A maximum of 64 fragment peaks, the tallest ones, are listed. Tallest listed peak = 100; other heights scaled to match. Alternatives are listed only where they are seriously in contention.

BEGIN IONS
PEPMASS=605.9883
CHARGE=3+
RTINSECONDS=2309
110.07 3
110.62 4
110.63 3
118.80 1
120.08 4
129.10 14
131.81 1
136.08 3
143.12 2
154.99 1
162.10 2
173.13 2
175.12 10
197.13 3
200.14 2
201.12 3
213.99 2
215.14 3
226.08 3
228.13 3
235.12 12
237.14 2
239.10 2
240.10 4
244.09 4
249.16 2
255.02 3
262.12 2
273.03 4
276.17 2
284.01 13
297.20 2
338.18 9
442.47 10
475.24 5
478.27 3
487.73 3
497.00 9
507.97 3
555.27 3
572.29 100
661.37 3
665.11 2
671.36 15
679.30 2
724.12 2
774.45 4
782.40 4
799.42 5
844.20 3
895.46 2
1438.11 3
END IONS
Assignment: KFNLTGLNEQVPHYR - 0.99
Mods: none; Calculated monoisotopic mass: 1814.9428 Da; Protein match: Casein kinase II subunit beta (CSNK2B, P67870); Taxon: Homo sapiens; Order not fixed by the main ion series: K1-F2, N3-G6, N8-E9
Fragment annotation:
  110.07 Imm-H
  120.08 Imm-F
  136.08 Imm-Y
  175.12 y1+
  197.13 int. VP
  200.14 int. NL-CO
  215.14 int. LT
  226.08 int. NE-H2O
  228.13 int. NL
  235.12 int. PH
  244.09 int. NE
  262.12 int. FN
  276.17 b2+
  338.18 y2+
  475.24 y3+
  555.27 y4-NH3+
  572.29 y4+
  661.37 b6+
  671.36 y5+
  774.45 b7+
  782.40 y6-NH3+
  799.42 y6+

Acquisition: organism=Homo sapiens. The data were collected using HCD fragmentation.